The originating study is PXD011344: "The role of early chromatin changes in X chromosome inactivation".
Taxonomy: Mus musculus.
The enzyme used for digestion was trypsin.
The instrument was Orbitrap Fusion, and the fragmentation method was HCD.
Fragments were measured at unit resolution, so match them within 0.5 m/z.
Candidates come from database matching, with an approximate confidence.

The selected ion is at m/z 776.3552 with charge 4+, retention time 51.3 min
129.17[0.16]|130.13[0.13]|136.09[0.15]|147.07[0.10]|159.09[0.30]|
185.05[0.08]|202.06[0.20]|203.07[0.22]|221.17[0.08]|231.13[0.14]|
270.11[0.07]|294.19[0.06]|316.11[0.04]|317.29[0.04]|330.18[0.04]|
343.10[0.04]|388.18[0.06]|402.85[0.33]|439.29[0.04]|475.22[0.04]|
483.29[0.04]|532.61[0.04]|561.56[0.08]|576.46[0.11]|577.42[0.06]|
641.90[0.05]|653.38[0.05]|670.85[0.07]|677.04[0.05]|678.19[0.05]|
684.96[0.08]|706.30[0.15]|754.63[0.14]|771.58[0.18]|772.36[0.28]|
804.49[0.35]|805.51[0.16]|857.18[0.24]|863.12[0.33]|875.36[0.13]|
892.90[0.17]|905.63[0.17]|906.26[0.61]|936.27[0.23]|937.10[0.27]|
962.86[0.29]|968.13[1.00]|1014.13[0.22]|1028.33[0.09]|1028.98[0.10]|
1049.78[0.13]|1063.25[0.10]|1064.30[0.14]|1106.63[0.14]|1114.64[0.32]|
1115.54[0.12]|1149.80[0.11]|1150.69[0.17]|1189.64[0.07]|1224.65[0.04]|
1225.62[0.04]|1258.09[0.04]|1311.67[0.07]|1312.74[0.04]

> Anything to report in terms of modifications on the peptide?
No, there is none to report.

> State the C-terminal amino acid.
The residue is lysine (K).

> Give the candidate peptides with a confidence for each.
SNWEDDEQDRQRVPGNWDAPMTSAGLK (high)

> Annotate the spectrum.
968.13 → y25^3+
804.49 → y8
863.12 → y23^3+
402.85 → y8^2+
159.09 → imm W
772.36 → y15^2+
202.06 → b2
129.17 → y1-18
805.51 → y8 iso1
875.36 → y9
576.46 → y6
1149.80 → b19^2+
147.07 → y1
185.05 → b2-17
1189.64 → b20-18^2+
577.42 → y6 iso1
475.22 → y5

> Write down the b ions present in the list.
b2 and b19.

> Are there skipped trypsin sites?
2, namely after R10 and R12.